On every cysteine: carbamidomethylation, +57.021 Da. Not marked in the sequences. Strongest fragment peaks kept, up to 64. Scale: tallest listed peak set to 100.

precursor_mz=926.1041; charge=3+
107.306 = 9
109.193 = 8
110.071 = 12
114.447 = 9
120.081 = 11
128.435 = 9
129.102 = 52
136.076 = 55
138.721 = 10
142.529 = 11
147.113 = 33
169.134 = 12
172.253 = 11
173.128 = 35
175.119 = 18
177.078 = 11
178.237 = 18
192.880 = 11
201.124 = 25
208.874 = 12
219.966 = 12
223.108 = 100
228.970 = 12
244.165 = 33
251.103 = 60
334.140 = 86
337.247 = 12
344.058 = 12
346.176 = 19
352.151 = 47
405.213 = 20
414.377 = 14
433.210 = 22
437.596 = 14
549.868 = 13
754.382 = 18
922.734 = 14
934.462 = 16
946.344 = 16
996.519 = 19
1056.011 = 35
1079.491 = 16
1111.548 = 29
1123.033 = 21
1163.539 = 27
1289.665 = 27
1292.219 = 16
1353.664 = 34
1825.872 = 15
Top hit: SYTVTDNETGNQLEIDNKYIM[Oxidation]SPK (prob. 0.90)
Mods: oxidation on M21
Error: -0.2 ppm
Matched intensity: 59%
Bond coverage: 9 of 23
Observed mass: 2775.290 Da
Peak identities: 129.102 is y1-H2O | 136.076 is immonium Y | 147.113 is y1 | 173.128 is internal TV-CO | 201.124 is internal TV | 223.108 is a2 | 244.165 is y2 | 251.103 is b2 | 334.140 is b3-H2O | 352.151 is b3 | 433.210 is b4-H2O | 754.382 is y6 | 996.519 is y8 | 1111.548 is y9 | 1163.539 is y20++ | 1353.664 is y11

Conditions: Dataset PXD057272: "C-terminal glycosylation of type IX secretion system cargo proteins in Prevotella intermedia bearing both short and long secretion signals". The biological material was derived from Prevotella intermedia ATCC 25611 = DSM 20706. Sample details: strain: ATCC 25611; medium: brain-heart infusion and tryptic soy broth with hemin, vitamin K and cysteine; time: 24 h growth. Proteolysis: trypsin. Run on Orbitrap Fusion Lumos.